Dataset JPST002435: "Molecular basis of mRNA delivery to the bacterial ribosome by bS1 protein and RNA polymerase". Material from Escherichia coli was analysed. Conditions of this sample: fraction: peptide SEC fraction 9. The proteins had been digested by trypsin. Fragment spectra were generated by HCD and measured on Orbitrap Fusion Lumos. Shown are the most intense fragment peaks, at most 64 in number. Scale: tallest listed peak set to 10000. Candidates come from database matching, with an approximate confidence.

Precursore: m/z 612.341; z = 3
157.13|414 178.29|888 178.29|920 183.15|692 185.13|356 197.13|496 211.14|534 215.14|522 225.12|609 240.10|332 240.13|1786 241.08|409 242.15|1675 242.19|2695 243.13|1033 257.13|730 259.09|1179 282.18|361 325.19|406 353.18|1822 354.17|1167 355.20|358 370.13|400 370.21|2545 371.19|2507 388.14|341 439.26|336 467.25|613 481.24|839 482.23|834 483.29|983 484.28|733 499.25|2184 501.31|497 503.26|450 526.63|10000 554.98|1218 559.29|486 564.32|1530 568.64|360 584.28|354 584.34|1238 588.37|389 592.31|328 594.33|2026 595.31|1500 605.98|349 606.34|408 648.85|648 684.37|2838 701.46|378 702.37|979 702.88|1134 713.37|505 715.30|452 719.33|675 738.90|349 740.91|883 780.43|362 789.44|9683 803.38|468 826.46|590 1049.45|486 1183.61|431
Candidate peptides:
- GSLPIALDE(me)VITDGHKR (0.25)
- GSLPIALD(me)EVITDGHKR (0.10)
- another sequence or form (0.65)
Localization is not certain.
Fragment matches, taking the likeliest candidate:
b3-H2O	240.13
internal-PIA	282.18
b4	355.20
y14+++	526.63
y15+++	564.32
y10++	592.31
prec-H2O+++	606.34
y11++	648.85
y12++	684.37
y6	713.37
y13++	740.91
y14-H2O++	780.43
y14++	789.44
y7	826.46
y10	1183.61